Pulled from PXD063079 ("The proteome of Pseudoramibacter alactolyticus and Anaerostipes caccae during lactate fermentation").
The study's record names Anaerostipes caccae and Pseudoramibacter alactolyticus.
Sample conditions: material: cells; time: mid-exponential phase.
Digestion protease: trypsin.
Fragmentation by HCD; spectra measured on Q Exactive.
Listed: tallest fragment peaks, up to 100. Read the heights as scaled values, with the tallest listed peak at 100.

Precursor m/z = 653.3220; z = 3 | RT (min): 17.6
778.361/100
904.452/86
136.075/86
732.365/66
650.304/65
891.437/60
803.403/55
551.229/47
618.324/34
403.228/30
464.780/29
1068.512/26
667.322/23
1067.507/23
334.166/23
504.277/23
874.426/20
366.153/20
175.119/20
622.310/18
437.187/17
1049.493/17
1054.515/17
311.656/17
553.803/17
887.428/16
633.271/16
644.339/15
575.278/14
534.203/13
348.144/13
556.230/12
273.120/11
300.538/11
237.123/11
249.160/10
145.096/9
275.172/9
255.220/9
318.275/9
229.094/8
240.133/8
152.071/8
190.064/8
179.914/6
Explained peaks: 275.172 y2 +QK, 403.228 y4 +GA, 504.277 y5 +T, 618.324 y6 +N, 732.365 y7 +N, 803.403 y8 +A, 904.452 y9 +T, 1067.507 y10 +Y, 229.094 b2 +NN, 366.153 b3 +H, 437.187 b4 +A, 551.229 b5 +N, 650.304 b6 +V, 778.361 b7 +Q, 891.437 b8 +L, 1054.515 b9 +Y, 887.428 y9-NH3, 1049.493 y10-H2O, 348.144 b3-H2O, 534.203 b5-NH3, 633.271 b6-NH3, 874.426 b8-NH3, 622.310 a6, 273.120 internal NTG, 136.075 immonium Y, 1068.512 y10 13C
Best candidate: NNHANVQLYTANNTGAQK
Assignment confidence: very strong, 99%
Formula: C81H128N28O29
Calculated mass: 1956.9402 Da
Matched intensity: 78%
Bond coverage: 14 of 17
Protein's organism: Pseudoramibacter alactolyticus
Residues the ladder does not order: G15-A16, Q17-K18